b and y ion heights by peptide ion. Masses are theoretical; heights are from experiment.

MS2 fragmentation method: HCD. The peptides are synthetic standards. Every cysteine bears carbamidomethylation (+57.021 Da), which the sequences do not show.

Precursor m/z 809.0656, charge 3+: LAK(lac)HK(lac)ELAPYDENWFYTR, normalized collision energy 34
1653.812 | 155 <b13>
1574.727 | 96 <y12>
1539.769 | 145 <b12>
1461.643 | 717 <y11>
1410.726 | 141 <b11>
1390.606 | 10000 <y10>
1295.699 | 92 <b10>
1293.553 | 6006 <y9>
1130.490 | 8691 <y8>
1035.583 | 8799 <b8>
1015.463 | 4546 <y7>
964.546 | 4783 <b7>
886.421 | 4636 <y6>
852.389 | 169 <y13++>
851.462 | 9434 <b6>
827.410 | 108 <b13++>
772.378 | 4573 <y5>
731.325 | 213 <y11++>
722.420 | 2688 <b5>
695.807 | 2805 <y10++>
586.298 | 6450 <y4>
566.822 | 389 <b9++>
522.303 | 1514 <b4>
518.295 | 425 <b8++>
482.777 | 1138 <b7++>
439.230 | 3811 <y3>
426.235 | 3010 <b6++>
385.245 | 1152 <b3>
361.713 | 396 <b5++>
276.167 | 1678 <y2>
185.128 | 1949 <b2>
175.119 | 2408 <y1>

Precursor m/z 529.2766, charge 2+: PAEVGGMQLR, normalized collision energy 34
960.493 | 6484 <y9>
889.456 | 7324 <y8>
770.350 | 1553 <b8>
760.413 | 5581 <y7>
661.345 | 9360 <y6>
604.324 | 969 <y5>
547.302 | 367 <y4>
511.251 | 620 <b6>
416.262 | 969 <y3>
397.208 | 1033 <b4>
298.140 | 5498 <b3>
288.203 | 756 <y2>
175.119 | 10000 <y1>
169.097 | 6138 <b2>

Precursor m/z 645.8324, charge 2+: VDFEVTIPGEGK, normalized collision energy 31
1191.589 | 165 <y11>
1144.552 | 27 <b11>
1076.562 | 305 <y10>
929.494 | 617 <y9>
804.414 | 211 <b7>
800.451 | 1368 <y8>
701.383 | 3042 <y7>
691.330 | 147 <b6>
600.335 | 806 <y6>
491.214 | 1517 <b4>
487.251 | 10000 <y5>
390.198 | 314 <y4>
362.171 | 1022 <b3>
351.195 | 56 <y7++>
333.177 | 147 <y3>
300.671 | 30 <y6++>
215.103 | 1787 <b2>
204.134 | 967 <y2>
147.113 | 938 <y1>

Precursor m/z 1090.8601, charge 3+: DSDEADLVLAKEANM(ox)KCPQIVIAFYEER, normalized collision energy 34
1364.721 | 10000 <y11>
1026.526 | 2620 <y8>
958.436 | 4365 <b9>
927.457 | 2068 <y7>
814.373 | 2158 <y6>
743.336 | 1093 <y5>
596.267 | 1266 <y4>
304.162 | 1243 <y2>
175.119 | 3328 <y1>